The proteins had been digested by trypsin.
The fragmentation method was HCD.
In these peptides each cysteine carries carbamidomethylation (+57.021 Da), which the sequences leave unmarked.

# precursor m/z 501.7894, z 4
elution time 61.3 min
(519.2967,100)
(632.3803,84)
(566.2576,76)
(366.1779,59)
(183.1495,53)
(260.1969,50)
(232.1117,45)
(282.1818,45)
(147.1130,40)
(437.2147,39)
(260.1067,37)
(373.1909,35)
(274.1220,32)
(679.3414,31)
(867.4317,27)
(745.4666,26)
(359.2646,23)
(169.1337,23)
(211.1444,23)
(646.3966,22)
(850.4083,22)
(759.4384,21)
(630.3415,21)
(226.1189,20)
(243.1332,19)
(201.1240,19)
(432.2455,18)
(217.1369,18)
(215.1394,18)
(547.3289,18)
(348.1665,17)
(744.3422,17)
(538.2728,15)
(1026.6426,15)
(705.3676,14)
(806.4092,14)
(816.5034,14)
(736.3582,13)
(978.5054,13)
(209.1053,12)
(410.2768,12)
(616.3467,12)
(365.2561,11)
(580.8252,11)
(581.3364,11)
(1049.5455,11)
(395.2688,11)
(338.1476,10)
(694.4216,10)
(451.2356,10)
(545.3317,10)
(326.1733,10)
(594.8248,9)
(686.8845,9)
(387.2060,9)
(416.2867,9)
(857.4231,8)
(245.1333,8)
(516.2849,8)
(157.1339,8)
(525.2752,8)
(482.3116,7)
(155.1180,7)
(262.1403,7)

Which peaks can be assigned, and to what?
{"147.11": "y1", "260.20": "y2", "359.26": "y3", "519.30": "y4", "632.38": "y5", "745.47": "y6", "816.50": "y7", "1026.64": "y9", "366.18": "b3", "437.21": "b4", "566.26": "b5", "679.34": "b6", "736.36": "b7", "850.41": "b8", "978.51": "b9", "594.82": "b11++", "630.34": "b12++", "686.88": "b13++", "348.17": "b3-H2O", "201.12": "a2", "183.15": "internal PI-CO", "209.11": "internal HA", "211.14": "internal PI", "215.14": "internal EI-CO", "232.11": "internal CV-CO", "243.13": "internal EI", "260.11": "internal CV", "274.12": "internal LC", "282.18": "internal PIA", "338.15": "internal HAE", "373.19": "internal LCV", "387.21": "internal LLC", "395.27": "internal PIAL", "410.28": "internal KPIA"}

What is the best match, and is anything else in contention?
DIHAEIGNKPIALLCVLK
Chance of being right: 99%
Could also be: none close